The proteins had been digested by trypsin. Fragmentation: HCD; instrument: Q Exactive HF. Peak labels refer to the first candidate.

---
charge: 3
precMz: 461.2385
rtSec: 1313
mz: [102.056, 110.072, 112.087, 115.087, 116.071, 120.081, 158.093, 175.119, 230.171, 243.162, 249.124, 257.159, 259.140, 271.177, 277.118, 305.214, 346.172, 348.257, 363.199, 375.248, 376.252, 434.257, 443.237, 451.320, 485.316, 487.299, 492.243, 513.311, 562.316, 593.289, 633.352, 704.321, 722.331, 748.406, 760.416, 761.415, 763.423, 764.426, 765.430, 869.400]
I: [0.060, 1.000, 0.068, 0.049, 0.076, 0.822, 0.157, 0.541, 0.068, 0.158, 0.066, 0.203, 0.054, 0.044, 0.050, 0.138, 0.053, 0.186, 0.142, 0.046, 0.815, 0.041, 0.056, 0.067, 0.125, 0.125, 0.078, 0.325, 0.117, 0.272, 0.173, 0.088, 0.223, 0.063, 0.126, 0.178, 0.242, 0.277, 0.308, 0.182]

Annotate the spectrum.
{"y1 +R": 175.119, "y3 +ST": 363.199, "y4 +E": 492.243, "y5 +T": 593.289, "y6 +E": 722.331, "y7 +F": 869.400, "b1 +[TMTpro]-A": 376.252, "b2 +H": 513.311, "b2^2": 257.159, "y1-NH3": 158.093, "y2-NH3": 259.140, "y3-NH3": 346.172, "y6-H2O": 704.321, "a1": 348.257, "a2": 485.316, "internal FE-CO": 249.124, "internal FE": 277.118, "imm E": 102.056, "imm H": 110.072, "imm R-NH3": 112.087, "imm F": 120.081, "tag ion": 305.214}

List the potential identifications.
[TMTpro]-AHFETESTR
Conf.: 99%

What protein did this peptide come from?
T10O22.4 (Q9LM39), residues 208 to 216 (not unique: other genes encoding it, 4).

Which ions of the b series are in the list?
b1 and b2.